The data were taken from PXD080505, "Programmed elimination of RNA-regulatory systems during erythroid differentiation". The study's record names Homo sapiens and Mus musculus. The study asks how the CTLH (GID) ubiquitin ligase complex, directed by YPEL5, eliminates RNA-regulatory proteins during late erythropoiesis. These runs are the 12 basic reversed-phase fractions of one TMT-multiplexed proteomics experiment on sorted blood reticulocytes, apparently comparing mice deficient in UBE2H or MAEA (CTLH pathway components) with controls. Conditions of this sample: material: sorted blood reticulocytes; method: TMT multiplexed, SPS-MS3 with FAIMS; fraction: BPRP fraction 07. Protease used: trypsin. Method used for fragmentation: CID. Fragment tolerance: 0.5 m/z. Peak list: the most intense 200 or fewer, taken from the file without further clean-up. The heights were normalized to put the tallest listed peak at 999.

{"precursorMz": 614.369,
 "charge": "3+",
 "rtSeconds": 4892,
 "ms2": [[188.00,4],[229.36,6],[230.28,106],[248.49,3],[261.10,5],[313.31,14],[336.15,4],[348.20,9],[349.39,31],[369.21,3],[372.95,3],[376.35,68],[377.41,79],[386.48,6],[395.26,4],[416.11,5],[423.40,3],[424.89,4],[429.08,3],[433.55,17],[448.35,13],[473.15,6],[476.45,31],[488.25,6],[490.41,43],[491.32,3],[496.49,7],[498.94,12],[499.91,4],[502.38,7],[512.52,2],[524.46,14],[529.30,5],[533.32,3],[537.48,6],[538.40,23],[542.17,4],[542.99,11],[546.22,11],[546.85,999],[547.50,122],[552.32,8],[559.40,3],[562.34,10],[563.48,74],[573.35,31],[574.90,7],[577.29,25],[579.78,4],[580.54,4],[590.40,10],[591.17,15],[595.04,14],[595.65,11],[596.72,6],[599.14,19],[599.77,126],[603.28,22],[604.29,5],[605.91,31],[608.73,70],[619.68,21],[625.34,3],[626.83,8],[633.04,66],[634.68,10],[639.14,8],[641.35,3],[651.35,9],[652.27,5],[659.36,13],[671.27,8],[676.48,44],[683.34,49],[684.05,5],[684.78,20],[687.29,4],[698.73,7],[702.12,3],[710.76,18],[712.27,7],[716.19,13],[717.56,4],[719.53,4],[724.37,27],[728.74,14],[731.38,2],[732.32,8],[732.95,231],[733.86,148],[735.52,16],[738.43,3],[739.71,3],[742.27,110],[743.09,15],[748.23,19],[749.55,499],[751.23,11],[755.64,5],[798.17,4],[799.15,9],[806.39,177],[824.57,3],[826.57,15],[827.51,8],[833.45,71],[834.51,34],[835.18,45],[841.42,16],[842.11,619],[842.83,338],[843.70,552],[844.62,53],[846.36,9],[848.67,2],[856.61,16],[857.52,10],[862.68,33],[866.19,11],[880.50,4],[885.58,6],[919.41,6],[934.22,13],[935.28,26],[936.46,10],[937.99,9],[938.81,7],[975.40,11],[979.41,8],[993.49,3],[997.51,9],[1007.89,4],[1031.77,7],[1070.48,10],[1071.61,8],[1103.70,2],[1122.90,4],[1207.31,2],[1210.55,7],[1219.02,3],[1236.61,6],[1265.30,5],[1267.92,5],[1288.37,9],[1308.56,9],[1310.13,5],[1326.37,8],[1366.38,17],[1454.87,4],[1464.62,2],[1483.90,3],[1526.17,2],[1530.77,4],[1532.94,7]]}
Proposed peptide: none found